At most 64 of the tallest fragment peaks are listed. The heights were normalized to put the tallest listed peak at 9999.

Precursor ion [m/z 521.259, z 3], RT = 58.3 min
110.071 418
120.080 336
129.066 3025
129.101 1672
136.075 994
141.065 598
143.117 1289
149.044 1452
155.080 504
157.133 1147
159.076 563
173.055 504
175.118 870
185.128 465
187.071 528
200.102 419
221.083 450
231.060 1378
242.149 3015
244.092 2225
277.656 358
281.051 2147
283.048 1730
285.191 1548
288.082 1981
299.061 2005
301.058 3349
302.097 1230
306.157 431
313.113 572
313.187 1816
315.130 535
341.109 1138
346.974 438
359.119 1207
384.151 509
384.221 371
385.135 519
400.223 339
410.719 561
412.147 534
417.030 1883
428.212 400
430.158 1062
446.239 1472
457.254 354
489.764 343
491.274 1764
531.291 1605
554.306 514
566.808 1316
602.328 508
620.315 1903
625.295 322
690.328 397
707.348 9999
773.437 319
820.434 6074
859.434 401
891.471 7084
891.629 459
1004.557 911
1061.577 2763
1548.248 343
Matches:
1) AGDDAAGLAISEK[Carbamidomethyl]MR (0.90)
Modifications: carbamidomethylation on K13 | Formula: C63H108N20O24S | Intensity explained: 69% | Protein: Flagellin (hag, P02968) | Residues: 39-53 | Residues the ladder does not order: A1-G2
Annotated peaks: 129.066: b_2; 157.133: int. LA-28; 159.076: int. DA-28; 173.055: int. GD; 175.118: y_1; 185.128: int. LA; 187.071: int. DA; 200.102: int. AAG; 231.060: int. DD; 242.149: int. AGL; 244.092: b_3; 288.082: int. GDD; 302.097: int. DDA; 306.157: y_2; 313.187: int. AAGL; 315.130: int. DAAG; 341.109: b_4-18; 359.119: b_4; 410.719: y_6^2+; 412.147: b_5-18; 430.158: b_5; 446.239: y_7^2+; 491.274: y_3; 531.291: y_9^2+; 566.808: y_10^2+; 602.328: y_11^2+; 620.315: y_4; 690.328: y_5-17; 707.348: y_5; 820.434: y_6; 891.471: y_7; 1004.557: y_8; 1061.577: y_9

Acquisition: Species listed for the study: Escherichia coli and Bacillus subtilis subsp. subtilis 6051-HGW. Recorded for this sample: strain: ATCC 6051; material: cells; medium: Bacillus minimal medium with glucose; treatment: glucose-2-13C labeling; dose: 0% 13C2 glucose (natural abundance). Protease for the digest: trypsin. Run on Q Exactive Plus, fragmented with HCD.